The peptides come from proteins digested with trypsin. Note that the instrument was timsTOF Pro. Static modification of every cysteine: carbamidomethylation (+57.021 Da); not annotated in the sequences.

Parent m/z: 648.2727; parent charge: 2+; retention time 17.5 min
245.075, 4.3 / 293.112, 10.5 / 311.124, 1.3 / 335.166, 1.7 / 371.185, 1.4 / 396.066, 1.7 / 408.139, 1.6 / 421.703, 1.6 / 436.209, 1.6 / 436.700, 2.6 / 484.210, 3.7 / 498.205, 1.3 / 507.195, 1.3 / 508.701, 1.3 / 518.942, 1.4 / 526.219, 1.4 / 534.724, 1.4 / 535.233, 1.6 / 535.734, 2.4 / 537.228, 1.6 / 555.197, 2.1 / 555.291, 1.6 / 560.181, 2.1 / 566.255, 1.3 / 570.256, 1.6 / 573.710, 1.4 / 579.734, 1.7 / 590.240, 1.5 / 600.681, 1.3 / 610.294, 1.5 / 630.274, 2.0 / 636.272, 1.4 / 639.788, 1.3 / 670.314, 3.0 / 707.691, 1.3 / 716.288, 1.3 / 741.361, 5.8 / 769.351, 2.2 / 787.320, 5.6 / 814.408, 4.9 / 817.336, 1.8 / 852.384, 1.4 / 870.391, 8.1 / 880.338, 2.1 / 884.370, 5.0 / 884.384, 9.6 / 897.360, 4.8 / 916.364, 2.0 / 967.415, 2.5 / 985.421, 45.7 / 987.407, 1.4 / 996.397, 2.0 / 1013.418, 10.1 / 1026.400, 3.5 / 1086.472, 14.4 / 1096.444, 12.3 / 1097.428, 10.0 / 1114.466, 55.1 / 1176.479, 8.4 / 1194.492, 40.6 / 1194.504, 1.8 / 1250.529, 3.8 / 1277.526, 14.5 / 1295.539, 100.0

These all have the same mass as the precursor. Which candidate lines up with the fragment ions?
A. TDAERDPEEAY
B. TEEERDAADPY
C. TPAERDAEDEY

The answer is C, TPAERDAEDEY. Matched fragment ions of the b and y series: 2 for A, 2 for B and 13 for C.

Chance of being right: 99%
Annotated peaks: [(245.075, "int. ED"), (293.112, "y2-H2O"), (311.124, "y2"), (371.185, "b7^2"), (408.139, "y3-H2O"), (484.210, "b9-H2O^2"), (555.197, "y4"), (555.291, "b5"), (670.314, "b6"), (741.361, "b7"), (852.384, "b8-H2O"), (870.391, "b8"), (880.338, "y7-NH3"), (897.360, "y7"), (967.415, "b9-H2O"), (985.421, "b9"), (1026.400, "y8"), (1086.472, "a10"), (1096.444, "b10-H2O"), (1097.428, "y9"), (1114.466, "b10"), (1176.479, "y10-H2O"), (1194.492, "y10"), (1295.539, "parent")]